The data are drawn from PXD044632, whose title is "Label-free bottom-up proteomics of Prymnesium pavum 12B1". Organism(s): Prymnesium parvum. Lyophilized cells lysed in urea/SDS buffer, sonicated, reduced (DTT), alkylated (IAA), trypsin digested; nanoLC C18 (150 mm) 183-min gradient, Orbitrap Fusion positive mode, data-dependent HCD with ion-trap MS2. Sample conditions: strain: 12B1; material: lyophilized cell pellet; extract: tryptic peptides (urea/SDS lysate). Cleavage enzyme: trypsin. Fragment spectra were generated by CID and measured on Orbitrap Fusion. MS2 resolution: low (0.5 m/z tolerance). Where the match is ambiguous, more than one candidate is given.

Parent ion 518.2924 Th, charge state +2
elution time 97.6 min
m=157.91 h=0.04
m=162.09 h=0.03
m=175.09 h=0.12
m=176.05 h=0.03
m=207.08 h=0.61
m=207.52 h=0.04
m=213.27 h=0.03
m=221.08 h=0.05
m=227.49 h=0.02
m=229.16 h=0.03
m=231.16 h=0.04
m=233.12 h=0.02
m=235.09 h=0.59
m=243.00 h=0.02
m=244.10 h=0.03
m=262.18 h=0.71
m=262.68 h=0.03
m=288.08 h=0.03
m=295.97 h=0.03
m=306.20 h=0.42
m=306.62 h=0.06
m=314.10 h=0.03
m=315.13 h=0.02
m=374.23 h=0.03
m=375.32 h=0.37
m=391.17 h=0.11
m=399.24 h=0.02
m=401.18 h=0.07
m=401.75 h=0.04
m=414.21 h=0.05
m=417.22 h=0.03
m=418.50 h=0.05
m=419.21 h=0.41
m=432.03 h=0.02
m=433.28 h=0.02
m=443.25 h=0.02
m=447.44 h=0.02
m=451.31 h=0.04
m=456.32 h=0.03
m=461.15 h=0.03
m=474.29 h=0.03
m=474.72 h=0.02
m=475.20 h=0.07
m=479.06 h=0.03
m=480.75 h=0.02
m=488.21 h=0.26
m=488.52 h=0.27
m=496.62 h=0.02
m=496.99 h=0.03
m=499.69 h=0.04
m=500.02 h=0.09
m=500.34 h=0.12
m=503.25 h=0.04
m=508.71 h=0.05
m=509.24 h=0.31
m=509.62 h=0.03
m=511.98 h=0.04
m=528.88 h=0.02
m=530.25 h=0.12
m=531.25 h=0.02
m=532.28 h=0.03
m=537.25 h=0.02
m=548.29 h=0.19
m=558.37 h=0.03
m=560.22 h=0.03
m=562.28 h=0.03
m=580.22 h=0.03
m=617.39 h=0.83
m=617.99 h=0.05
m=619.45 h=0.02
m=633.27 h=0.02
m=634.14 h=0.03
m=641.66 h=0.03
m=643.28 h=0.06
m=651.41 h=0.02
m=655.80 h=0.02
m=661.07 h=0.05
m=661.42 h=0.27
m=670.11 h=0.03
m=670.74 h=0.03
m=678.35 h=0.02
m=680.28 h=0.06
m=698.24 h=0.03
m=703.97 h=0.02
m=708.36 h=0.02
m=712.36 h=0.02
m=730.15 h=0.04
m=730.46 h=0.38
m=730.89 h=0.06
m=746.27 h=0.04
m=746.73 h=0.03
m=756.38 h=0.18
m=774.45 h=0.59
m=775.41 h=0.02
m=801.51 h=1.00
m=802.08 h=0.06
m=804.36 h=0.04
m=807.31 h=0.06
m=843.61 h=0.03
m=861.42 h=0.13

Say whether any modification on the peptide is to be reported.
None.

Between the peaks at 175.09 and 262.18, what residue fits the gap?
With a residue mass of 87.03, serine (S) matches the gap of 87.09.

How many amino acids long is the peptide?
It contains 9 residues.

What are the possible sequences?
SFALELLSR
ID confidence: confident

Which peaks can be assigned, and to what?
y1 = 175.09 | y2 = 262.18 | y3 = 375.32 | y4 = 488.52 | y5 = 617.39 | y6 = 730.46 | y7 = 801.51 | b2 = 235.09 | b3 = 306.20 | b4 = 419.21 | b5 = 548.29 | b6 = 661.42 | b7 = 774.45 | b8 = 861.42 | b3-H2O = 288.08 | b5-H2O = 530.25 | b7-H2O = 756.38 | a2 = 207.08 | a4 = 391.17 | p-H2O^2 = 509.24 | b7 M+1 = 775.41

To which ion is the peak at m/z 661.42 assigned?
The ion at m/z 661.42 is b6, corresponding to the first 6 residues (SFALEL), charge 1+.

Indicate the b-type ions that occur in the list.
b2, b3, b4, b5, b6, b7 and b8.